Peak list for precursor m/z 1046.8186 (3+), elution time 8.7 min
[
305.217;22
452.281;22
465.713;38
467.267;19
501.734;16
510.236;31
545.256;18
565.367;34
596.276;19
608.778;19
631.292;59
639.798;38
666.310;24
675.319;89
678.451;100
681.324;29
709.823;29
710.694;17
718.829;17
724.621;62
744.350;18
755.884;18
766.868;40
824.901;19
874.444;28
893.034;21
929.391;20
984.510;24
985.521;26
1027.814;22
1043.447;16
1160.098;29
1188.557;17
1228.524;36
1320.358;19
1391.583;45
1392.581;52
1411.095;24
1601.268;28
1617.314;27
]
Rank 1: (tmtpro)-HC(cam)GMGTASTAASIVVYWNYQNSTC(cam)R
ID confidence: 0.90
Close rivals: none in contention
Modifications: a TMTpro tag on the N-terminus, carbamidomethylation on C2 and carbamidomethylation on C24; Elemental formula: C127[13C]7H205N37[15N]2O42S3; Monoisotopic mass: 3137.4442 Da; Precursor error: -3.3 ppm; Backbone bonds with an ion: 7 of 24; From protein: Protease 1 (P15636); Location: 262-286; Neutral mass: 3137.434 Da; Order not shown by the fragments: H1-A7, S8-A10, I13-V14, W17-R25
Fragment annotation: 305.217 is intact tag; 465.713 is b6-H2O²⁺; 510.236 is b7²⁺; 639.798 is b10²⁺; 666.310 is b11-H2O²⁺; 675.319 is b11²⁺; 709.823 is b12-H2O²⁺; 718.829 is b12²⁺; 824.901 is b14²⁺; 874.444 is b15²⁺; 1228.524 is y9; 1391.583 is y10; 1392.581 is y10 13C

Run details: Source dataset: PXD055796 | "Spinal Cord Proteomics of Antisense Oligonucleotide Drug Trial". In terms of species, the sample is from Homo sapiens. Sample conditions: run type: fraction series; material: spinal cord tissue; extract: high-pH reversed-phase peptide fraction; fraction: 23. Protease: trypsin. Precursors were fragmented using HCD; instrument: Orbitrap Astral.